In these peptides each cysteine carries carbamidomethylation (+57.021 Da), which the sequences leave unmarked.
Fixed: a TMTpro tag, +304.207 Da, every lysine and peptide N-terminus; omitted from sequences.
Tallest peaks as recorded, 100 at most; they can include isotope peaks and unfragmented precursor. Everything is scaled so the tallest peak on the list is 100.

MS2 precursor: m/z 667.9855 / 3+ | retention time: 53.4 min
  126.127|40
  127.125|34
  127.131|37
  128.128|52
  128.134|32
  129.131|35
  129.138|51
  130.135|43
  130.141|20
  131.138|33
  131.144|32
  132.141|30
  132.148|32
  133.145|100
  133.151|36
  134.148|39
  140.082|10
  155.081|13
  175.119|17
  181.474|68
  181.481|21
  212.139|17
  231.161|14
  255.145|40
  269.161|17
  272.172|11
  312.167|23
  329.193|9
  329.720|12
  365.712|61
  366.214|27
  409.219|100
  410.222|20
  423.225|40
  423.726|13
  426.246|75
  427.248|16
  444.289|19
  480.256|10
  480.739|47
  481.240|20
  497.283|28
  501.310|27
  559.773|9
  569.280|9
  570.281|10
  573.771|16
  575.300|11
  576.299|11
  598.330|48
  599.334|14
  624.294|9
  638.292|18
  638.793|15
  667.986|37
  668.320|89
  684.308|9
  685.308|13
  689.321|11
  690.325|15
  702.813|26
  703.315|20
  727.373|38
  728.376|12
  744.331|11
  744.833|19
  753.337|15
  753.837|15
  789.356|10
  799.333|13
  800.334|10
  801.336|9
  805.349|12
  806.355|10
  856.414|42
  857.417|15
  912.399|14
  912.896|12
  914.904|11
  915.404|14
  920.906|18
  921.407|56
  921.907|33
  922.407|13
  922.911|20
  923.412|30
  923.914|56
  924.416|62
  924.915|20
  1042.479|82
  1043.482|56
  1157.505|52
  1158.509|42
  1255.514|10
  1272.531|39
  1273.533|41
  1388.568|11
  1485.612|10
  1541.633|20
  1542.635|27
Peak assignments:
reporter ion: 133.145
y4-NH3: 409.219
p^3 13C: 668.320
y10: 1042.479
y4: 426.246
b4^2: 365.712
y10 13C: 1043.482
y11: 1157.505
reporter ion: 128.128
reporter ion: 129.138
y6: 598.330
b6^2: 480.739
reporter ion: 130.135
y11 13C: 1158.509
y8: 856.414
y12 13C: 1273.533
y2-NH3: 255.145
b5^2: 423.225
reporter ion: 126.127
y12: 1272.531
reporter ion: 134.148
y7: 727.373
p^3: 667.986
reporter ion: 127.131
reporter ion: 133.151
reporter ion: 129.131
reporter ion: 127.125
reporter ion: 131.138
reporter ion: 132.148
reporter ion: 131.144
reporter ion: 128.134
reporter ion: 132.141
y5: 497.283
y15 13C: 1542.635
b2-NH3: 501.310
b4^2 13C: 366.214
b10^2: 702.813
y3-NH3: 312.167
y4-NH3 13C: 410.222
b10^2 13C: 703.315
reporter ion: 130.141
b6^2 13C: 481.240
y15: 1541.633
b11-H2O^2 13C: 744.833
b9^2: 638.292
y1: 175.119
b8^2: 573.771
y4 13C: 427.248
b9^2 13C: 638.793
b11^2 13C: 753.837
y8 13C: 857.417
b11^2: 753.337
y6 13C: 599.334
b1^2: 231.161
int. GP: 155.081
b5^2 13C: 423.726
y7 13C: 728.376
y2: 272.172
b11-H2O^2: 744.331
y5-NH3: 480.256
y12-NH3: 1255.514
y3: 329.193
Rank 1: RGPDDDGEEETAPGPR [0.99]
Molecular formula: C75[13C]7H129N23[15N]2O33 | Calculated monoisotopic mass: 2000.9360 Da | Protein's organism: Mus musculus | Order taken from the database: G2-D4, G7-E8

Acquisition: The study covers Homo sapiens and Mus musculus. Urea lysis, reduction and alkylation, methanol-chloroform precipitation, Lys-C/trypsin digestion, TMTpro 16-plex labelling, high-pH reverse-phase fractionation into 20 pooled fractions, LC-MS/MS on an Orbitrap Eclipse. Sample conditions: run type: fraction series; material: hippocampus; tmt channels: wild type and Crbn knockout mice (4 each); fraction: 10. Proteins were digested with trypsin. Fragmentation: HCD; instrument: Orbitrap Eclipse.